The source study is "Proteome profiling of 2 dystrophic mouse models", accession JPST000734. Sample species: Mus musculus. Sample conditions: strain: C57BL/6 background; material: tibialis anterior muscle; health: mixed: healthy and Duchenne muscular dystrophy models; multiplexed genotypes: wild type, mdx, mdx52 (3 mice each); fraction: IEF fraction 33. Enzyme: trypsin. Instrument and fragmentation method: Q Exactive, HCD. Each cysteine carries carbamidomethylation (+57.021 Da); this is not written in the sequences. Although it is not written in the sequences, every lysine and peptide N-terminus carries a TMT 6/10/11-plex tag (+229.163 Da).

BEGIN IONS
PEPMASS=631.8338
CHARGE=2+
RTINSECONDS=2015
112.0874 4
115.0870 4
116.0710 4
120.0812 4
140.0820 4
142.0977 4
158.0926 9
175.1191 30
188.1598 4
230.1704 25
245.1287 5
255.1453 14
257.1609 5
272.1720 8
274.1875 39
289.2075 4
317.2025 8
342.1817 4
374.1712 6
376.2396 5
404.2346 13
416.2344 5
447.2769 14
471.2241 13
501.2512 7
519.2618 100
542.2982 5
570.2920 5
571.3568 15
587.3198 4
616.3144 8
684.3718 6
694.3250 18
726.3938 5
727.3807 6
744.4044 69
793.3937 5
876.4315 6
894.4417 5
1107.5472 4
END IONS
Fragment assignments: 175.1191 = y1+, 274.1875 = y2+, 744.4044 = y6+, 317.2025 = b1+, 404.2346 = b2+, 519.2618 = b3+, 616.3144 = b4+, 158.0926 = y1-NH3+, 257.1609 = y2-NH3+, 726.3938 = y6-H2O+, 727.3807 = y6-NH3+, 501.2512 = b3-H2O+, 289.2075 = a1+, 376.2396 = a2+, 245.1287 = int PF, 342.1817 = int PPF, 374.1712 = int PFE, 471.2241 = int PPFE, 570.2920 = int PPFEV, 112.0874 = imm R-NH3, 120.0812 = imm F, 230.1704 = tag ion
Rank 1: SSDPPFEVR (confidence 99%)
PTMs: only the fixed ones | Formula: C53[13C]4H88N13[15N]O18 | Theoretical neutral mass: 1261.6506 Da | Organism: Mus musculus | Measured neutral mass: 1261.653 Da